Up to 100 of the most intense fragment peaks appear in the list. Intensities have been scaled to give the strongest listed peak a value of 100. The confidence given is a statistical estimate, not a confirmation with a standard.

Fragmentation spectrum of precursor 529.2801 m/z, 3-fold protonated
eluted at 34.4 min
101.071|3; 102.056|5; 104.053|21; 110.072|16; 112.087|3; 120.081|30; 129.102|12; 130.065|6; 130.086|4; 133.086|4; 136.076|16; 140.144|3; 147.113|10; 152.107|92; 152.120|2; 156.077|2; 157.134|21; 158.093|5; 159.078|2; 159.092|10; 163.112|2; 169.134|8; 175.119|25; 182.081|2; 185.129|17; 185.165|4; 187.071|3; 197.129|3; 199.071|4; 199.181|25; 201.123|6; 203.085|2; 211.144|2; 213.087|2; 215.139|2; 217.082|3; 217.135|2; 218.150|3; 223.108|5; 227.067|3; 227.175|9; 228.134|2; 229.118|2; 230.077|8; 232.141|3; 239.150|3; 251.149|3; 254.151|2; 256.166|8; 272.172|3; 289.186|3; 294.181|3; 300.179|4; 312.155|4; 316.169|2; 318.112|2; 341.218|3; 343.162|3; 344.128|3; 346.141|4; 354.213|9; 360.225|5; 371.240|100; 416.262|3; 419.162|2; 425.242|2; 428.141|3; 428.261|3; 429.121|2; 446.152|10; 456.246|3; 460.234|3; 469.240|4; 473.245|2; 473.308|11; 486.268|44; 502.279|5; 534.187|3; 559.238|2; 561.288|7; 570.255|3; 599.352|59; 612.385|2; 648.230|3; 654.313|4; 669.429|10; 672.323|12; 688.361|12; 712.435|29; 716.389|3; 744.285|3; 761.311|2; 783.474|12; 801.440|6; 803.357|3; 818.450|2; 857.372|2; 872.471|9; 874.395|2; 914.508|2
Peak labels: {"y1": 175.119, "y2": 371.240, "y3": 486.268, "y4": 599.352, "y4^2": 300.179, "y5": 712.435, "y6": 783.474, "y7": 914.508, "b2": 227.175, "b3": 341.218, "b4": 456.246, "b6": 672.323, "b7": 803.357, "b8": 874.395, "y1-NH3": 158.093, "y2-NH3": 354.213, "y3-NH3": 469.240, "b6-H2O": 654.313, "b8-NH3": 857.372, "a2": 199.181, "int(AI-CO)": 157.134, "int(AI)": 185.129, "int(DT-H2O)": 199.071, "int(ID-CO)": 201.123, "int(MA)": 203.085, "int(DT)": 217.082, "int(LN)": 228.134, "int(ID)": 229.118, "int(ND)": 230.077, "int(DK(cr))": 312.155, "int(MAI)": 316.169, "int(DMA)": 318.112, "int(LND)": 343.162, "int(TDMA)": 419.162, "int(IDK(cr))": 425.242, "int(NDTD)": 446.152, "imm(M)": 104.053, "imm(R-NH3)": 112.087}
Call: LLNDTDMAIIDK(cr)R, firm
Modified residues: crotonylation on K12
Monoisotopic mass: 1584.8181 Da
Mass error: +0.2 ppm
Matched intensity: 54%
Backbone bonds with an ion: 10 of 12
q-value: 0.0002
Protein: Ribose-phosphate pyrophosphokinase (prs, P0A719)
Residues: 183-195
Protein's organism: Escherichia coli
Precursor neutral mass: 1584.818 Da
Residues whose order the peaks leave open: T5-D6

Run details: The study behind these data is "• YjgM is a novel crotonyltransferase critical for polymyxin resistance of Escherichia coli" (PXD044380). Organism: Escherichia coli. Experimental condition: material: whole-cell protein; genotype: wild type; extract: crotonyl-lysine peptide enrichment. Digestion of the proteins employed trypsin. For these measurements the instrument was Q Exactive and fragmentation was done by HCD.